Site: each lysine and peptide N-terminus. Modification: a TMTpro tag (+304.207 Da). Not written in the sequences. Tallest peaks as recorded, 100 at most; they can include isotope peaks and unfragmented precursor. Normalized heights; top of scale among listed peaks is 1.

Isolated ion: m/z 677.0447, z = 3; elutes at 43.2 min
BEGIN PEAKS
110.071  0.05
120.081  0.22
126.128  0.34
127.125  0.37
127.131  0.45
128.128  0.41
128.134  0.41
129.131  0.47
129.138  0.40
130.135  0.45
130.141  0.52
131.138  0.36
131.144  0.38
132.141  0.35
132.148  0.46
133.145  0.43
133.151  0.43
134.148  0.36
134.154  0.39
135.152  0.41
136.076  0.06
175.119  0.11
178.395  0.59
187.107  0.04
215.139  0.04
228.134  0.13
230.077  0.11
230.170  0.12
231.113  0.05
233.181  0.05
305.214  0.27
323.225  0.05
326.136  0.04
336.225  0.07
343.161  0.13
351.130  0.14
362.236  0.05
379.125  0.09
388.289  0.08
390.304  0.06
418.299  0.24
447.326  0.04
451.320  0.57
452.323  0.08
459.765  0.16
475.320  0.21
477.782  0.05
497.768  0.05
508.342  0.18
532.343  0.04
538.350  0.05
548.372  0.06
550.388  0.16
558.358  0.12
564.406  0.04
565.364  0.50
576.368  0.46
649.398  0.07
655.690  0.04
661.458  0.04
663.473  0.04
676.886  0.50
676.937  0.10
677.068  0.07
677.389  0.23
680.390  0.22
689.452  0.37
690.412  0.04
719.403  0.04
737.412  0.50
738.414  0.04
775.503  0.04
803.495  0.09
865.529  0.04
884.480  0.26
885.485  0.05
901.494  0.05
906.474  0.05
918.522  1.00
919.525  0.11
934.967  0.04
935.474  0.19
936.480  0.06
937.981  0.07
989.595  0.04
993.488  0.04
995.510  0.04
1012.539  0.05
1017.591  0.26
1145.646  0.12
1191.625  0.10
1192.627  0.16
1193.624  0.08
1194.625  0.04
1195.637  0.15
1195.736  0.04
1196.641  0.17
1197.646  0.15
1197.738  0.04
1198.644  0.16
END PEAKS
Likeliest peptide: GLTLNDVQFGDGGK
Confidence: 0.99
Share of listed intensity explained: 74%
Taxon: Saccharomyces cerevisiae
Marked peaks: y1 = 451.32; y2 = 508.34; y3 = 565.36; y4 = 680.39; y5 = 737.41; y6 = 884.48; y7 = 1012.54; b1 = 362.24; b2 = 475.32; b3 = 576.37; b4 = 689.45; b5 = 803.50; b6 = 918.52; b7 = 1017.59; b8 = 1145.65; y5-18 = 719.40; y7-17 = 995.51; y7-18^2 = 497.77; b3-18 = 558.36; b6-17 = 901.49; a2 = 447.33; a3 = 548.37; a4 = 661.46; a5 = 775.50; a7 = 989.60; internal-LT = 215.14; internal-LN = 228.13; internal-ND = 230.08; internal-LND = 343.16; Imm-F = 120.08; intact tag = 305.21; reporter ion = 126.13; reporter ion = 127.13; reporter ion = 127.13; reporter ion = 128.13; reporter ion = 128.13; reporter ion = 129.13; reporter ion = 129.14; reporter ion = 130.14; reporter ion = 130.14; reporter ion = 131.14; reporter ion = 131.14; reporter ion = 132.14; reporter ion = 132.15; reporter ion = 133.15; reporter ion = 133.15; reporter ion = 134.15; reporter ion = 134.15; reporter ion = 135.15; y1 isotope = 452.32; y5 isotope = 738.41; y6 isotope = 885.49; b6 isotope = 919.53

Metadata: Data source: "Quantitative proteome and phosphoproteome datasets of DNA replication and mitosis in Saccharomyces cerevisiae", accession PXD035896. Derived from Saccharomyces cerevisiae. Conditions of this sample: strain: W303; material: cells; genotype: wild type; medium: YEPD (yeast extract, peptone, glucose); method: TMT isobaric labelling. Peptides were generated by digestion with trypsin. Fragmentation by HCD.